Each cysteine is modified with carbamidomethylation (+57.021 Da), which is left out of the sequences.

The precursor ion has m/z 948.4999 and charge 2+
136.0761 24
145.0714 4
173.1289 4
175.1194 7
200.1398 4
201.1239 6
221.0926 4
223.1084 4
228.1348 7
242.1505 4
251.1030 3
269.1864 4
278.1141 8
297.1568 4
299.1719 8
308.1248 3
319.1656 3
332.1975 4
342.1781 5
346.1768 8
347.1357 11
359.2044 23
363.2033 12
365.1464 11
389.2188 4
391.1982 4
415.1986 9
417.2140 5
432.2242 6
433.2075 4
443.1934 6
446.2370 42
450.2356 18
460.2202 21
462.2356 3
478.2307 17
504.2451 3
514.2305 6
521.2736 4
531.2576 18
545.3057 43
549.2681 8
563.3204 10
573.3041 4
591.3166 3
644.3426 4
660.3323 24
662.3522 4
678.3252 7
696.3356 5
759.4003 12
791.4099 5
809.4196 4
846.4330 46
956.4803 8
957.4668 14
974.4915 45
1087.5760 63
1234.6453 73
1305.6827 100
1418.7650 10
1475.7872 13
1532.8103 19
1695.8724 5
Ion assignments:
136.0761,imm. Y
173.1289,a2
175.1194,y1
201.1239,b2
221.0926,YG internal
223.1084,SY-CO internal
228.1348,GGI internal
242.1505,LQ internal
251.1030,SY internal
278.1141,YGG internal
299.1719,GGIA internal
308.1248,SYG internal
332.1975,IAF internal
342.1781,y3-NH3
346.1768,b3-H2O
359.2044,y3
365.1464,SYGG internal
389.2188,FLQ internal
391.1982,YGGI internal
446.2370,y4
450.2356,a5
460.2202,b5-H2O
478.2307,b5
545.3057,y5
563.3204,a6
573.3041,b6-H2O
591.3166,b6
644.3426,b7-H2O
660.3323,y6
662.3522,b7
759.4003,y7
791.4099,b8-H2O
809.4196,b8
846.4330,y8
956.4803,y9-H2O
957.4668,y9-NH3
974.4915,y9
1087.5760,y10
1234.6453,y11
1305.6827,y12
1418.7650,y13
1475.7872,y14
1532.8103,y15
1695.8724,y16
Proposed peptide: ISYGGIAFLQSVDVSPSR
How sure: 99%
Modifications: none; Mass error: +3.4 ppm; Backbone bonds with an ion: 15 of 17; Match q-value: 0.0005; Species: Methanococcus maripaludis; Order not shown by the fragments: I1-S2, P16-S17

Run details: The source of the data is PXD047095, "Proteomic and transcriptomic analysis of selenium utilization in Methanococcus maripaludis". Sampled organism(s): Methanococcus maripaludis. Conditions of this sample: strain: JJ (DSM 2067); genome: CP026606; material: cells; medium: McSe medium. Cleaved with trypsin. Acquisition details: instrument Q Exactive, fragmentation HCD.